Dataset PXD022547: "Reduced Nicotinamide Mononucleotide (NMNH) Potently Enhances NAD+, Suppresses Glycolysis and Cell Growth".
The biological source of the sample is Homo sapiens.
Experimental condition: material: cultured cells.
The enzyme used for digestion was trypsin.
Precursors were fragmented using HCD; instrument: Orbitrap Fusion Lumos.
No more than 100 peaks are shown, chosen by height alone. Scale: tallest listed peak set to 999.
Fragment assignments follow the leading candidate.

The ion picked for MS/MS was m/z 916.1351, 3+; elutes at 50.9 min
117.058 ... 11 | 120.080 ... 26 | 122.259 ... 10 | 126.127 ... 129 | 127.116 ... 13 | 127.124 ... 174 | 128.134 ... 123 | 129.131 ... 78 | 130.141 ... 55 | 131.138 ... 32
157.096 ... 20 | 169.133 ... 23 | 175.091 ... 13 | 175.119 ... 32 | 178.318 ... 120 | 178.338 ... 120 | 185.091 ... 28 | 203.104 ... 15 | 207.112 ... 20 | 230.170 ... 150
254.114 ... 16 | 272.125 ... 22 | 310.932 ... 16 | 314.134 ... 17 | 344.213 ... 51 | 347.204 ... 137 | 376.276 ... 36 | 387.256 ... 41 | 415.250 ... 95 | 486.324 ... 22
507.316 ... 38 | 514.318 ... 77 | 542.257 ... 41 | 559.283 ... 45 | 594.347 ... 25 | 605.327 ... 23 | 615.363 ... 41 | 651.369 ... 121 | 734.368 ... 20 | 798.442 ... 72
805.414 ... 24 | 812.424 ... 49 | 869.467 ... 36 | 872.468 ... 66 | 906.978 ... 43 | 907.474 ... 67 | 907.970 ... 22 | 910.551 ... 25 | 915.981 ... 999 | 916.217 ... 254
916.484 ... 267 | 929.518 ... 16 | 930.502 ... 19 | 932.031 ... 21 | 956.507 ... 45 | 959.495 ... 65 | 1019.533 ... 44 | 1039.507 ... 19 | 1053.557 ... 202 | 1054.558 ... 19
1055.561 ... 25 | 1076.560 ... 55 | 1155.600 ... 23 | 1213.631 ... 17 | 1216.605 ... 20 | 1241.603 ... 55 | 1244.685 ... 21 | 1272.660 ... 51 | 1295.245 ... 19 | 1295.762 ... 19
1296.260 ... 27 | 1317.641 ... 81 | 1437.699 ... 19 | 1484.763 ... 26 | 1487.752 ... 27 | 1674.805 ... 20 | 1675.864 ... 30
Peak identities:
1053.557 → y8
127.124 → reporter ion
230.170 → whole tag
126.127 → reporter ion
128.134 → reporter ion
651.369 → y4
129.131 → reporter ion
798.442 → y5
130.141 → reporter ion
1241.603 → b9
1272.660 → y19²⁺
956.507 → y7
507.316 → y2
869.467 → y6
376.276 → y1
131.138 → reporter ion
185.091 → b2-H2O
120.080 → imm. F
594.347 → y3
1055.561 → y15²⁺
605.327 → internal-SC(+57.02)K(+229.16)
1155.600 → y17²⁺
272.125 → b3-H2O
932.031 → y13²⁺
734.368 → internal-ESC(+57.02)K(+229.16)
1039.507 → b17-H2O²⁺
1054.558 → y8 M+1
203.104 → b2
Likeliest peptide: TTSFAESC(+57.02)K(+229.16)PVQQPSAFGSMK(+229.16) - secure, 99%
Theoretical neutral mass: 2745.3872 Da; Precursor error: -1.3 ppm; Bond coverage: 13 of 20; From protein: Glycogen synthase kinase-3 beta (GSK3B, P49841); Order taken from the database: S3-F4, A5-E6, S7-C8, P10-Q13